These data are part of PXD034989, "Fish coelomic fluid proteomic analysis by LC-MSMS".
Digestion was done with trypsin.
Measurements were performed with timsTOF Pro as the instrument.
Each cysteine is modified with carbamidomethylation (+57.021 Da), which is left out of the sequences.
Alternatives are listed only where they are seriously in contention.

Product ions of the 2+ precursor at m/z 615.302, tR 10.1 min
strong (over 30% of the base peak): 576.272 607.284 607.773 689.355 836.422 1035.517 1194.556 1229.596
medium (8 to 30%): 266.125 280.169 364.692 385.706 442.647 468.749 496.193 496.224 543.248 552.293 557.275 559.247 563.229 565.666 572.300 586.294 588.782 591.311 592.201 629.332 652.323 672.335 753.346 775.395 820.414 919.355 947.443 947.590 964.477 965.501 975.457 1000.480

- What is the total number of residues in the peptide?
  Its length is 11 residues.

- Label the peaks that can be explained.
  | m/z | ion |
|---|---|
| 576.272 | y5 |
| 689.355 | y6 +I |
| 836.422 | y7 +F |
| 964.477 | y8 +Q |
| 1035.517 | y9 +A |
| 266.125 | b3 +GHA |
| 559.247 | y5-NH3 |
| 672.335 | y6-NH3 |
| 1229.596 | precursor |

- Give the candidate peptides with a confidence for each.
  GHAQFITGQDR, 0.99

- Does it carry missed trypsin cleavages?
  Missed cleavages: none.